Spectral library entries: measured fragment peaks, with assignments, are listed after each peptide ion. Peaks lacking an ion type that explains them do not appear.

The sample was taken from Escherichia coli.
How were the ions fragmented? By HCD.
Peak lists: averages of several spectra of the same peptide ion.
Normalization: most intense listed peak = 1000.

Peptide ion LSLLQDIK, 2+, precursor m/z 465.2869
<p m="101.071" h="125"/> "immonium Q"
<p m="129.102" h="330"/> "y1-H2O"
<p m="130.086" h="230"/> "y1-NH3"
<p m="147.113" h="652"/> "y1"
<p m="173.129" h="1000"/> "a2"
<p m="183.113" h="131"/> "b2-H2O"
<p m="199.181" h="295"/> "internal LL-CO"
<p m="201.124" h="826"/> "b2"
<p m="227.176" h="192"/> "internal LL"
<p m="242.150" h="278"/> "internal LQ"
<p m="244.093" h="575"/> "internal QD"
<p m="260.197" h="720"/> "y2"
<p m="296.197" h="188"/> "b3-H2O"
<p m="314.208" h="208"/> "b3"
<p m="375.224" h="412"/> "y3"
<p m="442.266" h="137"/> "internal SLLQ"
<p m="485.271" h="236"/> "y4-H2O"
<p m="486.257" h="313"/> "y4-NH3"
<p m="503.283" h="353"/> "y4"
<p m="616.367" h="567"/> "y5"
<p m="729.451" h="244"/> "y6"
<p m="816.483" h="394"/> "y7"
Match probability: 0.99

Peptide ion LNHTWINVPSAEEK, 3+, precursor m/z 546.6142
<p m="129.103" h="470"/> "y1-H2O"
<p m="130.086" h="121"/> "y1-NH3"
<p m="147.113" h="215"/> "y1"
<p m="159.092" h="120"/> "immonium W"
<p m="203.103" h="157"/> "y3++"
<p m="228.134" h="151"/> "b2"
<p m="276.155" h="98"/> "y2"
<p m="330.664" h="261"/> "y6++"
<p m="385.172" h="189"/> "internal PSAE"
<p m="466.241" h="92"/> "b4"
<p m="476.237" h="118"/> "y4"
<p m="514.216" h="146"/> "internal PSAEE"
<p m="563.266" h="213"/> "y5"
<p m="660.321" h="1000"/> "y6"
<p m="765.400" h="130"/> "b6"
<p m="879.452" h="285"/> "b7"
Match probability: 0.99